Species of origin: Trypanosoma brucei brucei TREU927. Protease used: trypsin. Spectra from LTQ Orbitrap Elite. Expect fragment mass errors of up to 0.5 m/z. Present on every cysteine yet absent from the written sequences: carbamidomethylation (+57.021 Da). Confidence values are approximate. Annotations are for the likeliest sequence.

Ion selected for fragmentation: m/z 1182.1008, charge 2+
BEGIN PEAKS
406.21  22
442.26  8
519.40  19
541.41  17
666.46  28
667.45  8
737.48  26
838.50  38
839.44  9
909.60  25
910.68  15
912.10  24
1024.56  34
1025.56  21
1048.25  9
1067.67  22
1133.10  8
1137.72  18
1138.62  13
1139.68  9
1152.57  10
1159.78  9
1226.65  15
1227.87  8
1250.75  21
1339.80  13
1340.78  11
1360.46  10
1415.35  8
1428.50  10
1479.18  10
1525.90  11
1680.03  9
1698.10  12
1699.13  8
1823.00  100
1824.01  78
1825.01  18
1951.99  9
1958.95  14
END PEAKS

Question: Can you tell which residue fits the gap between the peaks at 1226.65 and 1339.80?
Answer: A residue mass of 113.08, that of leucine or isoleucine (L/I), matches the observed gap of 113.15.

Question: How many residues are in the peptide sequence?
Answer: The peptide has 22 residues.

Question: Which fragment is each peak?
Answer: {"y3": 406.21, "y4": 519.40, "y5": 666.46, "y6": 737.48, "y7": 838.50, "y8": 909.60, "y9": 1024.56, "y10": 1137.72, "y11": 1250.75, "y16": 1823.00, "y16++": 912.10, "y17": 1951.99, "b6": 541.41, "b12": 1226.65, "b13": 1339.80, "b15": 1525.90, "b17-H2O": 1680.03, "y5 isotope": 667.45, "y7 isotope": 839.44, "y8 isotope": 910.68, "y9 isotope": 1025.56, "y10 isotope": 1138.62, "b13 isotope": 1340.78, "y16 isotope": 1824.01}

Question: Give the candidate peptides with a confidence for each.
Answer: AVVAAEPSCDILLDATAFLCAR
Estimated probability: 90%
Runners-up: none close

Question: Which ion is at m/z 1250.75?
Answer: The peak at m/z 1250.75 belongs to y11, i.e. the last 11 residues (LLDATAFLCAR), charge 1+.

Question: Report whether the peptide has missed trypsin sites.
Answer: It has none.